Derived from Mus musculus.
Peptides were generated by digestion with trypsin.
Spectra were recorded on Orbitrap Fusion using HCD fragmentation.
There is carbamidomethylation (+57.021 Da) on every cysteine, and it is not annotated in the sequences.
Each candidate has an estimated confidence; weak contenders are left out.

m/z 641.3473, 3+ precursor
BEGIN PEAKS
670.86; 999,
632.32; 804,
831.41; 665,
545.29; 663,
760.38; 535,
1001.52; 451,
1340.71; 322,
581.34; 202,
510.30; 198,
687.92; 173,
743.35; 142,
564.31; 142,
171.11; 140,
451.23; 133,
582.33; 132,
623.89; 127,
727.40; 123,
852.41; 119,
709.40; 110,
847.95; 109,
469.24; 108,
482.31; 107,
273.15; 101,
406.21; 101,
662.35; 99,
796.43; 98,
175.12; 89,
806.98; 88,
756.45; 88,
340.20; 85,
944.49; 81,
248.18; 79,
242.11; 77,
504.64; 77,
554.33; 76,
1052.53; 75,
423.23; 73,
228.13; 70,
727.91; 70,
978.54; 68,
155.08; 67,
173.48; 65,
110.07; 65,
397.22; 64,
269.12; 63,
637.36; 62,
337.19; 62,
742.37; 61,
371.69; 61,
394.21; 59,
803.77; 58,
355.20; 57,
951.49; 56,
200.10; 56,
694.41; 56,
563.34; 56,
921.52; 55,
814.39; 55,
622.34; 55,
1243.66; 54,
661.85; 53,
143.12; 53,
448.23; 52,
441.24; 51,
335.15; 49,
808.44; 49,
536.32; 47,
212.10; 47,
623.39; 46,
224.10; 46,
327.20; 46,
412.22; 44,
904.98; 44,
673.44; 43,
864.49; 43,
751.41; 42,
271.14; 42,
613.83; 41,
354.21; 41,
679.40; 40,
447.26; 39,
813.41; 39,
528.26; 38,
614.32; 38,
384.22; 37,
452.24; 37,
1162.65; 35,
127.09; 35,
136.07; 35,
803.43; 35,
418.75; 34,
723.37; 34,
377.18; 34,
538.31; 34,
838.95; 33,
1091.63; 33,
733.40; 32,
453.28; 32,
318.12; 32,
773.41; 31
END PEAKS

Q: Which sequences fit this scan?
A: LGGPGSLPK[GG]GLAQSPLCR
Confidence: 99%

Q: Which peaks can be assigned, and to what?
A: {"175.12": "y1", "335.15": "y2", "448.23": "y3", "545.29": "y4", "273.15": "y4++", "632.32": "y5", "760.38": "y6", "831.41": "y7", "944.49": "y8", "1001.52": "y9", "1243.66": "y10", "622.34": "y10++", "1340.71": "y11", "670.86": "y11++", "727.40": "y12++", "847.95": "y15++", "904.98": "y17++", "171.11": "b2", "228.13": "b3", "469.24": "b6", "582.33": "b7", "921.52": "b9", "978.54": "b10", "1162.65": "b12", "318.12": "y2-NH3", "528.26": "y4-NH3", "742.37": "y6-H2O", "743.35": "y6-NH3", "371.69": "y6-H2O++", "813.41": "y7-H2O", "814.39": "y7-NH3", "661.85": "y11-H2O++", "662.35": "y11-NH3++", "838.95": "y15-H2O++", "451.23": "b6-H2O", "564.31": "b7-H2O", "143.12": "a2", "441.24": "a6", "554.33": "a7", "127.09": "int(GP-CO)", "155.08": "int(GP)", "200.10": "int(AQ)", "212.10": "int(GGP)", "224.10": "int(PGS-H2O)", "242.11": "int(PGS)", "269.12": "int(GGPG)", "340.20": "int(PK[GG])", "355.20": "int(PGSL)", "397.22": "int(PK[GG]G)", "510.30": "int(LPK[GG]G)", "581.34": "int(PK[GG]GLA)", "709.40": "int(PK[GG]GLAQ)"}

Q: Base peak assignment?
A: The ion at m/z 670.86 is y11++, corresponding to the last 11 residues (PKGLAQSPLCR), charge 2+.